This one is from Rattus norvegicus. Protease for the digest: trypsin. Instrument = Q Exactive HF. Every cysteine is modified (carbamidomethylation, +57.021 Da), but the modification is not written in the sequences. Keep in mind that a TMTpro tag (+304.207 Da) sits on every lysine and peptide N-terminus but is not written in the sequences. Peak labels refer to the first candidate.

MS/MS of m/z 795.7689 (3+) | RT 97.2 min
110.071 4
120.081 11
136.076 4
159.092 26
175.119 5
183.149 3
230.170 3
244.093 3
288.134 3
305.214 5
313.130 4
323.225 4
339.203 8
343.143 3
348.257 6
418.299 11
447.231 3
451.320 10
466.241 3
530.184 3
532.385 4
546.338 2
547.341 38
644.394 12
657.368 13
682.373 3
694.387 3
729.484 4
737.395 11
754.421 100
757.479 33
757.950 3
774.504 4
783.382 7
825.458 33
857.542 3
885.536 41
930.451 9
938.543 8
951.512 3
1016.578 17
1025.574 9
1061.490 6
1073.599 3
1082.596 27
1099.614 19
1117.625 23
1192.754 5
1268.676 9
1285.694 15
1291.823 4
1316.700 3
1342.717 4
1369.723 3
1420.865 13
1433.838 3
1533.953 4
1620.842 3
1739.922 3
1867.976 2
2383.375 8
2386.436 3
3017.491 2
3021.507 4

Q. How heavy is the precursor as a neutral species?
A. It is 2384.285 Da, since (m/z − 1.00728) × 3 gives that value.

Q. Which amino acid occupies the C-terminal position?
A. Arginine, i.e. R.

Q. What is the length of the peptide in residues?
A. Residue count: 19.

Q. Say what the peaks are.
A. 159.092 is Imm-W; 175.119 is y1+; 288.134 is internal-TW; 305.214 is whole tag; 339.203 is internal-PLQ; 418.299 is b1+; 447.231 is y4+; 547.341 is b2+; 644.394 is b3+; 657.368 is y6+; 729.484 is a4+; 737.395 is y7-NH3+; 754.421 is y7+; 757.479 is b4+; 825.458 is y8+; 857.542 is a5+; 885.536 is b5+; 938.543 is y9+; 1016.578 is b6+; 1025.574 is y10+; 1082.596 is y11+; 1099.614 is b7-H2O+; 1117.625 is b7+; 1268.676 is y12+; 1285.694 is b8-H2O+; 1342.717 is b9-H2O+; 1369.723 is y13+

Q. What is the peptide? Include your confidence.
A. LEPLQMTWGSLAPPLGNTR
Confidence: very strong, 99%

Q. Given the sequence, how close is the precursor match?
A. Theoretical m/z 795.7688; mass error +0.1 ppm.